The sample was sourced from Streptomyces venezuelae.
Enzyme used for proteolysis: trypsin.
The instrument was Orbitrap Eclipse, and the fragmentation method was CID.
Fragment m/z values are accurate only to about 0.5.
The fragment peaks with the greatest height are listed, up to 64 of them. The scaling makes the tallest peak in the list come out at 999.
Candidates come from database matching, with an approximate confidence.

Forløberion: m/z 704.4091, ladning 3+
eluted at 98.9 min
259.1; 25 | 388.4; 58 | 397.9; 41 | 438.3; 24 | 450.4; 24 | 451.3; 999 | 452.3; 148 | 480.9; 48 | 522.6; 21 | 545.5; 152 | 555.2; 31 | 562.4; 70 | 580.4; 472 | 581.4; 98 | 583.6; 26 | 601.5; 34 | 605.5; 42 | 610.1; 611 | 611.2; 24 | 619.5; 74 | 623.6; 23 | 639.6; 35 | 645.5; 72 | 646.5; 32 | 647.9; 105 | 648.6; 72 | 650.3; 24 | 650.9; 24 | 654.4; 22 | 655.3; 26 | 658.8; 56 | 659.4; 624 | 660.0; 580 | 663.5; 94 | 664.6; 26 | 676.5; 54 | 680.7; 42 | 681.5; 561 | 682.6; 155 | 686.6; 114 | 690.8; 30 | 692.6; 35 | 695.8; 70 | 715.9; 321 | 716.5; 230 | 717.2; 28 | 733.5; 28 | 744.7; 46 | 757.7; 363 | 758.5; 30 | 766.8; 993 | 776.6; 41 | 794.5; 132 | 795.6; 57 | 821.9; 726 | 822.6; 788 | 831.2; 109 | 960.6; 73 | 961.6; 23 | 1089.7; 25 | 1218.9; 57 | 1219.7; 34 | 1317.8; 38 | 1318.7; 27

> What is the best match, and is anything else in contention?
(tmtpro)-LDLSNIEEVITEK(tmtpro)
Chance of being right: 99%

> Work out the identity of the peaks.
451.3: y1; 580.4: y2; 681.5: y3; 794.5: y4; 397.9: y4^2+; 960.6: b6; 480.9: b6^2+; 1089.7: b7; 545.5: b7^2+; 610.1: b8^2+; 1317.8: b9; 659.4: b9^2+; 715.9: b10^2+; 766.8: b11^2+; 831.2: b12^2+; 562.4: y2-18; 663.5: y3-18; 776.6: y4-18; 757.7: b11-18^2+; 821.9: b12-18^2+; 452.3: y1 isotope; 581.4: y2 isotope; 664.6: y3-18 isotope; 682.6: y3 isotope; 795.6: y4 isotope; 961.6: b6 isotope; 1318.7: b9 isotope

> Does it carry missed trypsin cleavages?
No missed cleavages.

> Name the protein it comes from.
cysteine desulfurase (DEJ46_30275, A0A5P2AZB7), residues 166 to 178; the same sequence is also encoded elsewhere (other genes: 2).

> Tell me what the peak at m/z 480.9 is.
The annotation at m/z 480.9 is b6^2+, which stands for the first 6 residues (LDLSNI), charge 2+.